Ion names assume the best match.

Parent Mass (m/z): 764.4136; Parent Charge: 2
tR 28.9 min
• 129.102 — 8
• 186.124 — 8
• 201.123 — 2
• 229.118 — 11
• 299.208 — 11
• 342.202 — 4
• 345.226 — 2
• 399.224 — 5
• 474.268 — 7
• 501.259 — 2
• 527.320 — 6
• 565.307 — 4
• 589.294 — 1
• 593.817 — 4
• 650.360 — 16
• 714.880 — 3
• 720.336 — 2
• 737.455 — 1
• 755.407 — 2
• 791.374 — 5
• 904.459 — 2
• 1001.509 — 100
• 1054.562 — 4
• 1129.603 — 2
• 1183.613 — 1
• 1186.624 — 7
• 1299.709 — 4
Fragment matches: 345.226 y3, 474.268 y4, 589.294 y5, 720.336 y6, 791.374 y7, 904.459 y8, 1001.509 y9, 501.259 y9++, 1129.603 y10, 565.307 y10++, 1186.624 y11, 593.817 y11++, 1299.709 y12, 650.360 y12++, 714.880 y13++, 229.118 b2, 342.202 b3, 399.224 b4, 527.320 b5, 737.455 b7, 1054.562 b10, 1183.613 b11, 201.123 a2, 755.407 precursor-H2O++, 186.124 int(GK), 299.208 int(LGK)
Proposed peptide: VELGKPIAMDEGLR
Conf.: 0.99
PTMs: none
Calculated monoisotopic mass: 1526.8127 Da
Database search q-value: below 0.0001
From protein: Elongation factor Tu (tuf, A0A0D8FWX0)
Residues whose order the peaks leave open: G12-R14

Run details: The specimen is from Ferrimicrobium acidiphilum DSM 19497. Experimental condition: strain: DSM 19497; material: cells. Digested with trypsin. Spectra were recorded on Orbitrap Fusion using HCD fragmentation.